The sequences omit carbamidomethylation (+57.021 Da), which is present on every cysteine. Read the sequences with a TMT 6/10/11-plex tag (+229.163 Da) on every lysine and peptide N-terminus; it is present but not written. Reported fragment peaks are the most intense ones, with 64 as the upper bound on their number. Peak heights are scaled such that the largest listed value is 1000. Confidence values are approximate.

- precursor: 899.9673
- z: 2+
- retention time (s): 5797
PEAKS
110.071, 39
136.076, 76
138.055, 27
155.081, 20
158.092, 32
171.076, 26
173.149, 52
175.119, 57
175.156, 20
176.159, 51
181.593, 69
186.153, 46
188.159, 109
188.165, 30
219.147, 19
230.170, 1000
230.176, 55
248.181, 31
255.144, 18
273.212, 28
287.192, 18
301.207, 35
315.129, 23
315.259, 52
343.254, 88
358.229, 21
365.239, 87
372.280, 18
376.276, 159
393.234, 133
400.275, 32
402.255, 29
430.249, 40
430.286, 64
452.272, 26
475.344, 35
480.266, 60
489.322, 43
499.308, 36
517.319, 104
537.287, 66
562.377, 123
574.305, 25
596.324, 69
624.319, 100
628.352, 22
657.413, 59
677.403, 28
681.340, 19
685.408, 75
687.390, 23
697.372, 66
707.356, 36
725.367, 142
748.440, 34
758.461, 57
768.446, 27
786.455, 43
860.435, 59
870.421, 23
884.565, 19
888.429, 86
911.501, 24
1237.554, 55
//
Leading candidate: YSGSTYYADSVK, 99%
Mods: only the fixed ones
Precursor error: +0.5 ppm
Explained intensity: 59%
Cleavages seen: 11 of 11
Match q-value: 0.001
Observed mass: 1797.920 Da
Residues whose order the peaks leave open: none
Peak annotations:
- 376.276: y(1)
- 475.344: y(2)
- 562.377: y(3)
- 677.403: y(4)
- 748.440: y(5)
- 911.501: y(6)
- 393.234: b(1)
- 480.266: b(2)
- 537.287: b(3)
- 624.319: b(4)
- 725.367: b(5)
- 888.429: b(6)
- 1237.554: b(9)
- 707.356: b(5)-H2O
- 870.421: b(6)-H2O
- 365.239: a(1)
- 452.272: a(2)
- 596.324: a(4)
- 697.372: a(5)
- 860.435: a(6)
- 136.076: immonium Y
- 230.170: tag ion

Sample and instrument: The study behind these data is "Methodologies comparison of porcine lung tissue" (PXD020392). Derived from Sus scrofa domesticus. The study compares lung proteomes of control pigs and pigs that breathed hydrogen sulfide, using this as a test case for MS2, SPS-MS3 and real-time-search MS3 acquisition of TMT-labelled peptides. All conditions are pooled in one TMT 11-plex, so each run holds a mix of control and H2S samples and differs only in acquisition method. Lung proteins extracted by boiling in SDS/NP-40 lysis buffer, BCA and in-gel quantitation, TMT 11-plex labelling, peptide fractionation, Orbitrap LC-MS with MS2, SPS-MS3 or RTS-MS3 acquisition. Sample details: material: lung tissue; tmt mix: control and hydrogen sulfide inhalation lung samples; fraction: fraction 4. Digest: trypsin. Recorded with HCD fragmentation (instrument: Orbitrap Fusion Lumos).